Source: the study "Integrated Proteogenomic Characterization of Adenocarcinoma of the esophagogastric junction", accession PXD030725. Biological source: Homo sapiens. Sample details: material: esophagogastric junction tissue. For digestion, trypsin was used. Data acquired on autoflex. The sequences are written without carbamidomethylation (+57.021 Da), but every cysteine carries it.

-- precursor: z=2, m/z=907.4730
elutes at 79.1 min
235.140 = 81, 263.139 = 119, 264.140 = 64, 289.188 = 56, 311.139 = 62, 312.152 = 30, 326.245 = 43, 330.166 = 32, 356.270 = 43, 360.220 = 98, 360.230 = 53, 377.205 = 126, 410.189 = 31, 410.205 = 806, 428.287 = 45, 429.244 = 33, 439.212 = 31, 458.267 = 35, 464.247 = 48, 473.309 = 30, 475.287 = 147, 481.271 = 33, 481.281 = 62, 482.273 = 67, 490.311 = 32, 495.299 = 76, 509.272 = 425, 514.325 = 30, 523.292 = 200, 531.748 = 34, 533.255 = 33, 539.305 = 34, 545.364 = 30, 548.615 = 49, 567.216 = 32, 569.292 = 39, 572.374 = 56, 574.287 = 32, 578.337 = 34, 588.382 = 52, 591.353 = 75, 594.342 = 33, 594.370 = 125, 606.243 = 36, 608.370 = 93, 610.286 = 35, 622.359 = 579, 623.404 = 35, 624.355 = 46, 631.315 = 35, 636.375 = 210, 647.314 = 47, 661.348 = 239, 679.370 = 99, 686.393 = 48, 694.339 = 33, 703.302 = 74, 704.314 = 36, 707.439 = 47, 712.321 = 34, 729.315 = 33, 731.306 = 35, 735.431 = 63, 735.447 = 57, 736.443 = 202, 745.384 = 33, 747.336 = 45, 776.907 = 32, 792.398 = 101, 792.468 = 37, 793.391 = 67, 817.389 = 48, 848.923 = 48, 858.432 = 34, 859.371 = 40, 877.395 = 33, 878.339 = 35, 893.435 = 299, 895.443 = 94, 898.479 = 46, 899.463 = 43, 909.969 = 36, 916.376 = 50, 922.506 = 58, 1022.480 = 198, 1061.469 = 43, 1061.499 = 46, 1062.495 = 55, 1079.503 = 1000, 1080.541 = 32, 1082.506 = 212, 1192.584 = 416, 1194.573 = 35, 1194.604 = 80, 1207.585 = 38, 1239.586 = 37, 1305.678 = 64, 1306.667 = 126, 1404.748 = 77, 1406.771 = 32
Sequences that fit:
  VYFVLLGETMGQVTEK | 0.99
Mods: none
Elemental formula: C83H132N18O25S
Theoretical neutral mass: 1812.9332 Da
Intensity explained: 58%
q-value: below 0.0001
Source protein: Integrin alpha-9 (ITGA9, Q13797)
Organism: Homo sapiens
Annotation: y3 at 377.205, y6 at 661.348, y7 at 792.398, y8 at 893.435, y9 at 1022.480, y10 at 1079.503, y11 at 1192.584, y12 at 1305.678, y13 at 1404.748, b2 at 263.139, b3 at 410.205, b4 at 509.272, b5 at 622.359, b6 at 735.447, b7 at 792.468, y4-H2O at 458.267, y10-H2O at 1061.499, y10-NH3 at 1062.495, y10-NH3++ at 531.748, y15-H2O++ at 848.923, a2 at 235.140, a4 at 481.281, p-H2O++ at 898.479, YF internal at 311.139, VTE-H2O internal at 312.152, VLL internal at 326.245, VTE internal at 330.166, FVL internal at 360.230, FVLL internal at 473.309, YFVL internal at 523.292